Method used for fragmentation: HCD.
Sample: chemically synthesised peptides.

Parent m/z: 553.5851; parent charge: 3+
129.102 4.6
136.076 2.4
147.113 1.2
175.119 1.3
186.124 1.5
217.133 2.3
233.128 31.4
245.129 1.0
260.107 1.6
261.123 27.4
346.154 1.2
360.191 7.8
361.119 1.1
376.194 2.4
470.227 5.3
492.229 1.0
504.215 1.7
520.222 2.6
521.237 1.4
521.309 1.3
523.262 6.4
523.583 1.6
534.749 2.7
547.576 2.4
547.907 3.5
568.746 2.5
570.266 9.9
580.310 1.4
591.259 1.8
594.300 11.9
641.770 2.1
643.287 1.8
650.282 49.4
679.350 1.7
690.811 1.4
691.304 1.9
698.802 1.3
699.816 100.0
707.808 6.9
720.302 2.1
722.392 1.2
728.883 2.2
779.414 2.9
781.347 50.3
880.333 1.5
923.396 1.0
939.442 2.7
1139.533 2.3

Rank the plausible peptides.
1. PYVC[+57.0215]AEC[+57.0215]GKAFSNR	99%

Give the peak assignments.
- 175.119: y1
- 376.194: y3
- 523.262: y4
- 594.300: y5
- 722.392: y6
- 779.414: y7
- 939.442: y8
- 470.227: y8++
- 534.749: y9++
- 1139.533: y10
- 570.266: y10++
- 650.282: y11++
- 699.816: y12++
- 781.347: y13++
- 521.237: y13+++
- 261.123: b2
- 360.191: b3
- 520.222: b4
- 591.259: b5
- 720.302: b6
- 880.333: b7
- 568.746: b10++
- 641.770: y11-NH3++
- 690.811: y12-H2O++
- 691.304: y12-NH3++
- 233.128: a2
- 492.229: a4
- 547.907: precursor-NH3+++
- 186.124: internal-GK
- 260.107: internal-VC[+57.0215]
- 346.154: internal-C[+57.0215]GK
- 361.119: internal-C[+57.0215]AE
- 136.076: Y immonium